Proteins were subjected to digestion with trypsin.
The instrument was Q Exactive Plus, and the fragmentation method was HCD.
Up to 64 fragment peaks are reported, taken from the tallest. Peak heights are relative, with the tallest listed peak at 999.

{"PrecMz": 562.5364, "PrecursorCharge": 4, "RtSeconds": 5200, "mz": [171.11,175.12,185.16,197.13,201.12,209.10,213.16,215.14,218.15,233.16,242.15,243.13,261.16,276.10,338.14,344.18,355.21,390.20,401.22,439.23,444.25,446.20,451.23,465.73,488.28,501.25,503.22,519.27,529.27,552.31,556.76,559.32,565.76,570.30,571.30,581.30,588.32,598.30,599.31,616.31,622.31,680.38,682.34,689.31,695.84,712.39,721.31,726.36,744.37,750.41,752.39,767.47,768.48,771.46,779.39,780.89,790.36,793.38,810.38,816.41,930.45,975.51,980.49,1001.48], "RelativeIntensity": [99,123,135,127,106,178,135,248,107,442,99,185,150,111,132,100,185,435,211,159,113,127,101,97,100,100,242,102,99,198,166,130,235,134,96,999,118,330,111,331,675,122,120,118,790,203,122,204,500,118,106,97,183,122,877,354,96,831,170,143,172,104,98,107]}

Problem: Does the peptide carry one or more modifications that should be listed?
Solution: Yes, the peptide is modified: oxidation on M3.

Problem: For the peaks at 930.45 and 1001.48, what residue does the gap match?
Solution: The peaks are 71.03 apart, matching alanine (A) with residue mass 71.04.

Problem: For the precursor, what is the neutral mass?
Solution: 2246.116 Da, found by subtracting 1.00728 from the m/z and multiplying the difference by 4.

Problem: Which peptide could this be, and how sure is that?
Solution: AGM(+15.99)AVGLAGLFIEAHPDPEHAK
Probability correct: 99%

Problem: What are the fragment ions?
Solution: int. AV (171.11); y2-NH3+ (201.12); int. AH (209.10); int. IE-CO (215.14); y2+ (218.15); int. LF-CO (233.16); int. GLA (242.15); int. IE (243.13); int. LF (261.16); b3+ (276.10); int. EAH (338.14); y3+ (355.21); b6-CH4SO+ (439.23); b5+ (446.20); int. IEAH (451.23); y8++ (465.73); y9++ (501.25); b6+ (503.22); b7-CH4SO+ (552.31); y10-H2O++ (556.76); y10++ (565.76); y5+ (581.30); a7+ (588.32); b7-H2O+ (598.30); b7+ (616.31); y11++ (622.31); b9-CH4SO+ (680.38); y12++ (695.84); b9-H2O+ (726.36); b9+ (744.37); y13++ (752.39); y14++ (780.89); y7+ (793.38); y15++ (816.41); y8+ (930.45); y9+ (1001.48)
Probable co-eluting peptide: VLVVDGEPVPYC(+57.02)LAR [z=3] - y1+ (175.12); b2+ (213.16); y4+ (519.27); y5+ (682.34); b7+ (712.39); y6+ (779.39); y8+ (975.51)